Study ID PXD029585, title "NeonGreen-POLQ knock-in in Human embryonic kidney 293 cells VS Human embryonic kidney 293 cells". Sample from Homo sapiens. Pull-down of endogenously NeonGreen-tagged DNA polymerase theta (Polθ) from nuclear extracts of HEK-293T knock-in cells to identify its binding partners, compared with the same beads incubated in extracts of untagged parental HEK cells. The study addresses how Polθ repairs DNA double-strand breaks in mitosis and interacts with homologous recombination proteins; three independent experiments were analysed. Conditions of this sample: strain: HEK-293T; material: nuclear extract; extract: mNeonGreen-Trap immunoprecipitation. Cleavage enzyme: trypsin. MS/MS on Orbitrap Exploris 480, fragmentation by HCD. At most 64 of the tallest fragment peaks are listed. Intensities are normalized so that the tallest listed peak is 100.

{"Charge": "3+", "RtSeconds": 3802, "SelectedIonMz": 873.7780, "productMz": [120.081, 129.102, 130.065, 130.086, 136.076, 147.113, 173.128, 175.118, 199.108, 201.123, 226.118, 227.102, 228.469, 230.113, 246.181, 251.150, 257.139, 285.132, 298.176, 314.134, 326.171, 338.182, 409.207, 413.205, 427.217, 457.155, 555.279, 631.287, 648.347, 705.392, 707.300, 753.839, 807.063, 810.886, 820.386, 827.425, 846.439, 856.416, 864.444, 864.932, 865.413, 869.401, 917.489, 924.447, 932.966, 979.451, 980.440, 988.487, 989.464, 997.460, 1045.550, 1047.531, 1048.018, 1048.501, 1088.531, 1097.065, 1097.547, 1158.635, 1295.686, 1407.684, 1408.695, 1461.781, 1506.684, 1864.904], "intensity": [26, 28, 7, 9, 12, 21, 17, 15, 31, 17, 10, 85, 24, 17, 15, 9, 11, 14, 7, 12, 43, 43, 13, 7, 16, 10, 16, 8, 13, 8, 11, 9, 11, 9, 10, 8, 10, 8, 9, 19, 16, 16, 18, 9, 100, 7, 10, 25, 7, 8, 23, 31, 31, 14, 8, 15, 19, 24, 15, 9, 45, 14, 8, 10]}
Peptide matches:
1. LSPEVTQPDEDLHLQAEETQLVK - high
Molecular formula: C113H183N29O42
Monoisotopic mass: 2618.3075 Da
Bonds covered: 11 of 22
Taxon: Homo sapiens
Labelled peaks: 147.113 y1, 246.181 y2, 917.489 y8, 1045.550 y9, 1158.635 y10, 1295.686 y11, 648.347 y11++, 1864.904 y16, 932.966 y16++, 1047.531 y18++, 1097.065 y19++, 201.123 b2, 298.176 b3, 427.217 b4, 129.102 y1-H2O, 130.086 y1-NH3, 924.447 y16-NH3++, 988.487 y17-NH3++, 1088.531 y19-NH3++, 409.207 b4-H2O, 173.128 a2, 314.134 int(SPE), 326.171 int(PEV), 413.205 int(SPEV), 457.155 int(PDED), 555.279 int(PEVTQ), 707.300 int(PDEDLH)